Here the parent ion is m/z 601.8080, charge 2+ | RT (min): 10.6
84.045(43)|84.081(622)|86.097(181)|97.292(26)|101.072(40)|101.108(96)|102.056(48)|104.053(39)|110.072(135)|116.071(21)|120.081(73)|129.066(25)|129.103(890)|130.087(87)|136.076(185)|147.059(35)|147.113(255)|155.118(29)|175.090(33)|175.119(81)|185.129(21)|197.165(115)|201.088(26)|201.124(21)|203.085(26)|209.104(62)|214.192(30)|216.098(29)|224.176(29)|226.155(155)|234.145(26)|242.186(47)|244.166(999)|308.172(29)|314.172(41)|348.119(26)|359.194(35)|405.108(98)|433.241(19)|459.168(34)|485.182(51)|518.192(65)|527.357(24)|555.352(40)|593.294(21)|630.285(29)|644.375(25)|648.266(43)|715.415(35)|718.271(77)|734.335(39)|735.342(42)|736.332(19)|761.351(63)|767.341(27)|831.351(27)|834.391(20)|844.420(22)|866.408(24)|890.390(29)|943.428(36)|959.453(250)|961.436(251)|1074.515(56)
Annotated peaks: 147.113 is y1 +K | 244.166 is y2 +P | 359.194 is y3 +D | 648.266 is y5 +C(+71.04)D | 761.351 is y6 +L | 890.390 is y7 +E | 961.436 is y8 +A | 1074.515 is y9 +I | 242.186 is b2 +KI | 555.352 is b5 +AEL | 844.420 is b7 +C(+71.04)D | 959.453 is b8 +D | 129.103 is y1-H2O | 130.087 is y1-NH3 | 226.155 is y2-H2O | 943.428 is y8-H2O | 224.176 is b2-H2O | 101.108 is a1 | 214.192 is a2 | 527.357 is a5 | 593.294 is parent-NH3++ | 185.129 is int(IA) | 201.088 is int(AE) | 314.172 is int(IAE) | 405.108 is int(C(+71.04)DD) | 518.192 is int(LC(+71.04)DD) | 84.045 is imm. E-H2O | 84.081 is imm. K-NH3 | 86.097 is imm. L/I | 102.056 is imm. E
Shortlist:
- KIAELC(+71.04)DDPK, 0.99
Mods: propionamide on C6
Elemental formula: C51H87N13O18S
Monoisotopic mass: 1201.6013 Da
Matched intensity: 75%
Source protein: Vinculin (VCL, P18206)
Protein positions: 417-426
Organism: Homo sapiens
Measured neutral mass: 1201.601 Da

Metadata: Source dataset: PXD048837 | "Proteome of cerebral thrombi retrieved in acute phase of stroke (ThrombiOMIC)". Material from Homo sapiens was analysed. Conditions of this sample: material: cerebral thrombus; clinical group: acute ischemic stroke with large vessel occlusion; treatment: mechanical thrombectomy; extract: gel portion 130-40 kDa, in-gel tryptic digest. Protease for the digest: trypsin. Fragmentation: HCD; instrument: Q Exactive.